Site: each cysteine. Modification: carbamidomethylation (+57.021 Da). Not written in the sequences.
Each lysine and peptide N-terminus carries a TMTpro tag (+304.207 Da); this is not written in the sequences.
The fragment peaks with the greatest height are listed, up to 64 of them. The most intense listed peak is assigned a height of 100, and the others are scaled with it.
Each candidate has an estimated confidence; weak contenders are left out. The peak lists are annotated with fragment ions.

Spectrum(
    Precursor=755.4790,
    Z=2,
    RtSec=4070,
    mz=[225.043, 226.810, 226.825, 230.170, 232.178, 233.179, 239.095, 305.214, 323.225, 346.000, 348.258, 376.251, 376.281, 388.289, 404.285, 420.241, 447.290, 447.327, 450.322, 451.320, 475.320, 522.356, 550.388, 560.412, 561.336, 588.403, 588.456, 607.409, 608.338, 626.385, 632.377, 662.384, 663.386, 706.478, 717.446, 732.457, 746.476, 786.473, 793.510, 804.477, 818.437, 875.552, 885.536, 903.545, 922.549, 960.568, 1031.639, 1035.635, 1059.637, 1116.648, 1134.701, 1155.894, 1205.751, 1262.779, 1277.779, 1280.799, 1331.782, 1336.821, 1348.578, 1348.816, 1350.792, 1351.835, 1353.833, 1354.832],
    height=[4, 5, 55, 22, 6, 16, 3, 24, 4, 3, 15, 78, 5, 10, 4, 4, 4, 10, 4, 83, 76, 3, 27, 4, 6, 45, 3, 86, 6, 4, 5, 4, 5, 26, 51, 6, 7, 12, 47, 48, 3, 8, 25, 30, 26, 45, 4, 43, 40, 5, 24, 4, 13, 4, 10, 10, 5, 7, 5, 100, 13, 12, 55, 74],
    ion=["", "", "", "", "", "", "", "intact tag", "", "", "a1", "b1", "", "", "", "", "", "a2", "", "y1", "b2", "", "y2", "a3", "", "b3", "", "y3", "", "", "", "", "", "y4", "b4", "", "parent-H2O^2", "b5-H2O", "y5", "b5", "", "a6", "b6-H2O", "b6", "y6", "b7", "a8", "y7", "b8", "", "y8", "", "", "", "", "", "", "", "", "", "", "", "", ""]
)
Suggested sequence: AVLESVGVK [very strong]
Chemical formula: C56[13C]14H122N12[15N]4O19
Calculated mass: 1508.9423 Da
Precursor error: +0.7 ppm
Cleavages seen: 8 of 8
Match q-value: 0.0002
Taxon: Bdellovibrio bacteriovorus
Precursor neutral mass: 1508.943 Da
Residues the ladder does not order: none

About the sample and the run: Organism(s): Bdellovibrio bacteriovorus HD100. Conditions of this sample: strain: HD100 and K-12 MG1655; material: cell pellet; genotype: wild type; medium: Ca/HEPES buffer. The digesting enzyme was trypsin. Data were collected on Orbitrap Fusion Lumos.